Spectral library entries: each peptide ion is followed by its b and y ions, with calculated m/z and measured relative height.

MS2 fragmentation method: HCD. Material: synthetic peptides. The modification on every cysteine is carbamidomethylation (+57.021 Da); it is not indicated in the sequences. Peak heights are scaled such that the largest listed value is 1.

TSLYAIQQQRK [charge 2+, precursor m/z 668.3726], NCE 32
- 1147.658 / 0.13 (y9)
- 1034.574 / 0.70 (y8)
- 871.511 / 1.00 (y7)
- 800.474 / 0.70 (y6)
- 687.390 / 0.78 (y5)
- 617.849 / 0.17 (y10^2)
- 574.333 / 0.39 (y9^2)
- 559.331 / 0.30 (y4)
- 536.271 / 0.17 (b5)
- 517.791 / 0.52 (y8^2)
- 465.234 / 0.13 (b4)
- 436.259 / 0.17 (y7^2)
- 431.272 / 0.13 (y3)
- 400.741 / 0.09 (y6^2)
- 303.214 / 0.09 (y2)
- 302.171 / 0.30 (b3)
- 189.087 / 0.30 (b2)

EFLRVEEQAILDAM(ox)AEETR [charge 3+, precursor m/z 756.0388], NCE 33
- 1443.748 / 0.03 (b12)
- 1328.721 / 0.04 (b11)
- 1215.637 / 0.30 (b10)
- 1164.557 / 0.11 (y10)
- 1102.553 / 1.00 (b9)
- 1051.472 / 0.55 (y9)
- 1031.516 / 0.27 (b8)
- 938.388 / 0.60 (y8)
- 903.457 / 0.26 (b7)
- 823.361 / 0.27 (y7)
- 774.414 / 0.15 (b6)
- 752.324 / 0.26 (y6)
- 722.378 / 0.02 (b12^2)
- 645.372 / 0.03 (b5)
- 605.289 / 0.42 (y5)
- 551.780 / 0.29 (b9^2)
- 546.303 / 0.06 (b4)
- 534.252 / 0.22 (y4)
- 516.261 / 0.28 (b8^2)
- 412.184 / 0.02 (y7^2)
- 405.209 / 0.13 (y3)
- 376.666 / 0.03 (y6^2)
- 277.118 / 0.09 (b2)
- 276.167 / 0.22 (y2)
- 175.119 / 0.19 (y1)

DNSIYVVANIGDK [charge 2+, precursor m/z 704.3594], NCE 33
- 1178.642 / 0.07 (y11)
- 1091.609 / 0.09 (y10)
- 978.525 / 1.00 (y9)
- 815.462 / 0.54 (y8)
- 716.394 / 0.63 (y7)
- 692.325 / 0.03 (b6)
- 617.325 / 0.54 (y6)
- 593.257 / 0.03 (b5)
- 546.288 / 0.30 (y5)
- 432.245 / 0.28 (y4)
- 430.193 / 0.09 (b4)
- 319.161 / 0.30 (y3)
- 317.109 / 0.59 (b3)
- 262.140 / 0.08 (y2)
- 230.077 / 0.63 (b2)
- 147.113 / 0.07 (y1)

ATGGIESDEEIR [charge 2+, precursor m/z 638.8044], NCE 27
- 1104.517 / 0.45 (y10)
- 1047.495 / 0.14 (y9)
- 990.474 / 0.12 (y8)
- 877.390 / 1.00 (y7)
- 748.347 / 0.54 (y6)
- 661.315 / 0.14 (y5)
- 616.294 / 0.02 (b7)
- 603.286 / 0.13 (y11^2)
- 552.762 / 0.09 (y10^2)
- 546.288 / 0.09 (y4)
- 529.262 / 0.05 (b6)
- 495.741 / 0.04 (y8^2)
- 439.199 / 0.01 (y7^2)
- 417.246 / 0.05 (y3)
- 400.219 / 0.14 (b5)
- 288.203 / 0.06 (y2)
- 287.135 / 0.21 (b4)
- 230.114 / 0.02 (b3)
- 175.119 / 0.07 (y1)
- 173.092 / 0.17 (b2)

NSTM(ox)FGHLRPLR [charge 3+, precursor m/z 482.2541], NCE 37
- 848.521 / 0.01 (y7)
- 665.856 / 0.05 (y11^2)
- 654.441 / 0.02 (y5)
- 622.340 / 0.08 (y10^2)
- 571.816 / 0.25 (y9^2)
- 541.357 / 0.02 (y4)
- 498.299 / 1.00 (y8^2)
- 424.764 / 0.62 (y7^2)
- 396.254 / 0.18 (y6^2)
- 385.256 / 0.29 (y3)
- 327.724 / 0.07 (y5^2)
- 288.203 / 0.01 (y2)
- 271.182 / 0.03 (y4^2)
- 202.082 / 0.10 (b2)
- 175.119 / 0.39 (y1)

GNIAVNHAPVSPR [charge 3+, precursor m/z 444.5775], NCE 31
- 877.464 / 0.08 (y8)
- 763.421 / 0.13 (y7)
- 626.362 / 0.41 (y6)
- 580.830 / 0.09 (y11^2)
- 555.325 / 1.00 (y5)
- 524.288 / 0.40 (y10^2)
- 488.770 / 0.16 (y9^2)
- 458.272 / 0.05 (y4)
- 439.236 / 0.20 (y8^2)
- 382.214 / 0.23 (y7^2)
- 359.204 / 0.08 (y3)
- 356.193 / 0.02 (b4)
- 285.156 / 0.11 (b3)
- 278.166 / 0.06 (y5^2)
- 272.172 / 0.03 (y2)
- 175.119 / 0.03 (y1)
- 172.072 / 0.40 (b2)

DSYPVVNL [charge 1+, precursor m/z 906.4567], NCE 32
- 704.398 / 0.10 (y6)
- 562.251 / 0.15 (b5)
- 541.334 / 0.77 (y5)
- 463.182 / 1.00 (b4)
- 366.130 / 0.37 (b3)
- 345.213 / 0.38 (y3)
- 246.145 / 0.30 (y2)
- 203.066 / 0.10 (b2)

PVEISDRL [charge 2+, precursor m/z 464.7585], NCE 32
- 831.457 / 0.47 (y7)
- 732.389 / 1.00 (y6)
- 603.346 / 0.35 (y5)
- 490.262 / 0.27 (y4)
- 403.230 / 0.03 (y3)
- 326.171 / 0.15 (b3)
- 288.203 / 0.16 (y2)
- 197.128 / 0.28 (b2)
- 132.102 / 0.02 (y1)

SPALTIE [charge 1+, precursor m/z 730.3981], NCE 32
- 643.366 / 0.02 (y6)
- 583.345 / 0.03 (b6)
- 475.276 / 0.04 (y4)
- 470.261 / 0.35 (b5)
- 369.213 / 0.35 (b4)
- 362.192 / 0.04 (y3)
- 261.145 / 0.15 (y2)
- 256.129 / 1.00 (b3)
- 185.092 / 0.22 (b2)
- 148.060 / 0.03 (y1)

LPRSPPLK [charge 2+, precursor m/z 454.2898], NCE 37
- 794.488 / 0.33 (y7)
- 761.467 / 0.41 (b7)
- 697.436 / 0.07 (y6)
- 648.383 / 0.22 (b6)
- 551.330 / 0.13 (b5)
- 541.334 / 0.04 (y5)
- 454.277 / 0.78 (b4)
- 397.748 / 0.22 (y7^2)
- 367.245 / 0.24 (b3)
- 357.250 / 0.09 (y3)
- 324.695 / 0.13 (b6^2)
- 276.169 / 1.00 (b5^2)
- 260.197 / 0.04 (y2)
- 227.642 / 0.07 (b4^2)
- 211.144 / 0.07 (b2)
- 147.113 / 0.72 (y1)

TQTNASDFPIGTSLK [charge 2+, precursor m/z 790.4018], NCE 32
- 1350.690 / 0.59 (y13)
- 1249.642 / 0.31 (y12)
- 1135.599 / 0.31 (y11)
- 1064.562 / 0.64 (y10)
- 977.530 / 0.27 (y9)
- 865.369 / 0.02 (b8)
- 862.503 / 0.51 (y8)
- 715.435 / 1.00 (y7)
- 618.382 / 0.06 (y6)
- 516.241 / 0.12 (b5)
- 505.298 / 0.48 (y5)
- 448.277 / 0.10 (y4)
- 445.204 / 0.03 (b4)
- 358.221 / 0.02 (y7^2)
- 347.229 / 0.16 (y3)
- 331.161 / 0.15 (b3)
- 260.197 / 0.04 (y2)
- 230.114 / 0.91 (b2)
- 147.113 / 0.08 (y1)